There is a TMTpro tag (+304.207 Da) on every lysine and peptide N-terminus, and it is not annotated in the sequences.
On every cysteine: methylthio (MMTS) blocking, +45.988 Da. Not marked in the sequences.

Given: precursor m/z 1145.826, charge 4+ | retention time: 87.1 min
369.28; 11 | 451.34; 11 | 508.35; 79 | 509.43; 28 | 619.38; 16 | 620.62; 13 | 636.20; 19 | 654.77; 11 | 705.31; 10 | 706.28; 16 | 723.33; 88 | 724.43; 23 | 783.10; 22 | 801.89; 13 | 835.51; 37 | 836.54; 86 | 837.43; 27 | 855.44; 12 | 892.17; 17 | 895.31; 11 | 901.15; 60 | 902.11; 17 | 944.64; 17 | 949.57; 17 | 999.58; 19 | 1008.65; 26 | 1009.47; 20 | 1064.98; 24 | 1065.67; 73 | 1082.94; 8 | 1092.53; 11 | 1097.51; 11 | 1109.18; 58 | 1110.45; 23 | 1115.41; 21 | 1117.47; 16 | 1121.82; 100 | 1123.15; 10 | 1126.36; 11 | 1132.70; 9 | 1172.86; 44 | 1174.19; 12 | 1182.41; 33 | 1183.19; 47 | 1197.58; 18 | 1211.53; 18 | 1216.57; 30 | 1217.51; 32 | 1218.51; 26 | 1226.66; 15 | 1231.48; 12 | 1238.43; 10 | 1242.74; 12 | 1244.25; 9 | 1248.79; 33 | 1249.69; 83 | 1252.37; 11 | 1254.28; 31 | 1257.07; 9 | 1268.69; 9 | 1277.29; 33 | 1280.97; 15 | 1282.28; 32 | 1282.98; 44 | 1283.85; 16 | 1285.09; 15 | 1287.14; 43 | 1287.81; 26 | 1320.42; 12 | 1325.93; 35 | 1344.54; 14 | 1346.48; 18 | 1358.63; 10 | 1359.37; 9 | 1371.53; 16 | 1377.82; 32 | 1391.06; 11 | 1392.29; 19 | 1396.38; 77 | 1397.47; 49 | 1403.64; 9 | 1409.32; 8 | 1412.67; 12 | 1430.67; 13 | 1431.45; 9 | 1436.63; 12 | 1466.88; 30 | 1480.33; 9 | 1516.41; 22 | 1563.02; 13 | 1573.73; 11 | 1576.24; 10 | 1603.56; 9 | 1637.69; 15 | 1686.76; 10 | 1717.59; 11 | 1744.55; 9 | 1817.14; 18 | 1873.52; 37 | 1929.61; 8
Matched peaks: y1 at 451.34; y2 at 508.35; y4 at 723.33; y5 at 836.54; y6 at 949.57; y10 at 1436.63; y18++ at 1183.19; y19++ at 1226.66; y22++ at 1391.06; y26++ at 1563.02; b1++ at 369.28; b11++ at 901.15; b12++ at 944.64; b13++ at 1008.65; b16++ at 1182.41; b18++ at 1282.28; b20++ at 1396.38; b24++ at 1637.69; b29++ at 1929.61; y3-NH3 at 619.38; b21-H3PO4++ at 1430.67; y16-H2O++ or b14++ at 1064.98; parent-H3PO4++++ at 1121.82; y2 isotope at 509.43; y4 isotope at 724.43; y5 isotope at 837.43
Sequence: KFQDLSEGSSISQLSFAEDIS(ph)ADEDDQILSQGK [strong]
Modifications: phosphorylation on S21
Formula: C176[13C]21H315N42[15N]6O73P
Cleavages seen: 17 of 32
Species: Homo sapiens
Stretches of unproven order: F2-E7, G8-I11, A17-E18, D19-I20, S21-D23, D25-Q27, S30-Q31

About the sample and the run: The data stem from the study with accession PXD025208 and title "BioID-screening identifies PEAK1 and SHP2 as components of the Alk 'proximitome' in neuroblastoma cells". Biological source: Homo sapiens. Conditions of this sample: strain: neuroblastoma cell line expressing inducible ALK-BirA*; material: cells; extract: streptavidin pull-down of biotinylated proteins. Proteins were subjected to digestion with trypsin. Fragmentation: CID; instrument: Orbitrap Fusion Lumos. Fragment m/z values are accurate only to about 0.5.